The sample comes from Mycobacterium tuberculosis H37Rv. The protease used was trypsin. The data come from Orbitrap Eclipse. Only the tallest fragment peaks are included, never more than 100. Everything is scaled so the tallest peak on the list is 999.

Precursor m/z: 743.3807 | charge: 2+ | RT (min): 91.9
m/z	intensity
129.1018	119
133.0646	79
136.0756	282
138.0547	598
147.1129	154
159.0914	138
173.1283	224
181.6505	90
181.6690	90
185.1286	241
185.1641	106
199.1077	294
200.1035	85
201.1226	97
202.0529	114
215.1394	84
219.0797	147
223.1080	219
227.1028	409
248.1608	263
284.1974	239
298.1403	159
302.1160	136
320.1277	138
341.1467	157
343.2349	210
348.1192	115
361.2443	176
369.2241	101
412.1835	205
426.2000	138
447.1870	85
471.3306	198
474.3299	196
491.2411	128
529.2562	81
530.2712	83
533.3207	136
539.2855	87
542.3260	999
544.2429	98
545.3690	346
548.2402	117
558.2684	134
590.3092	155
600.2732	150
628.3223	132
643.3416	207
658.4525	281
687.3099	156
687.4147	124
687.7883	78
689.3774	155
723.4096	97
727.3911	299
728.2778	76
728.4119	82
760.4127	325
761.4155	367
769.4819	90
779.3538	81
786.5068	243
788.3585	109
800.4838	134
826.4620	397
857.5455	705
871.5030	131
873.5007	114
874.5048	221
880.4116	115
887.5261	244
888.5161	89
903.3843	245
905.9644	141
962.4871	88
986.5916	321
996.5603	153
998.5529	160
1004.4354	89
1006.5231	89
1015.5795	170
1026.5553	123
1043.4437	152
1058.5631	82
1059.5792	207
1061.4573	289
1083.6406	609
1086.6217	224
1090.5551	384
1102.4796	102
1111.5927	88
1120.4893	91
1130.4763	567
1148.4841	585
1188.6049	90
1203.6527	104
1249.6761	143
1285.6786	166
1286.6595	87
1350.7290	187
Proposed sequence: TSWDGIVVVC[Carbamidomethyl]PPR 90%
Precursor error: +1.5 ppm | Cleavages seen: 7 of 12 | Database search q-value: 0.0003 | Protein: Phenolphthiocerol/phthiocerol polyketide synthase subunit C (ppsC, P96202) | Observed mass: 1484.747 Da
Fragment matches: 369.2241 -> y3 | 529.2562 -> y4 | 628.3223 -> y5 | 727.3911 -> y6 | 826.4620 -> y7 | 996.5603 -> y9 | 1111.5927 -> y10 | 159.0914 -> immonium W
Looks chimeric with: SYGLHETDTGSPEAQIALLTK, charge 3, m/z 744.38; its peaks: 147.1129 -> y1 | 248.1608 -> y2 | 361.2443 -> y3 | 474.3299 -> y4 | 545.3690 -> y5 | 558.2684 -> b5 | 658.4525 -> y6 | 687.3099 -> b6 | 786.5068 -> y7 | 788.3585 -> b7 | 857.5455 -> y8 | 903.3843 -> b8 | 986.5916 -> y9 | 1004.4354 -> b9 | 1061.4573 -> b10 | 1083.6406 -> y10 | 1148.4841 -> b11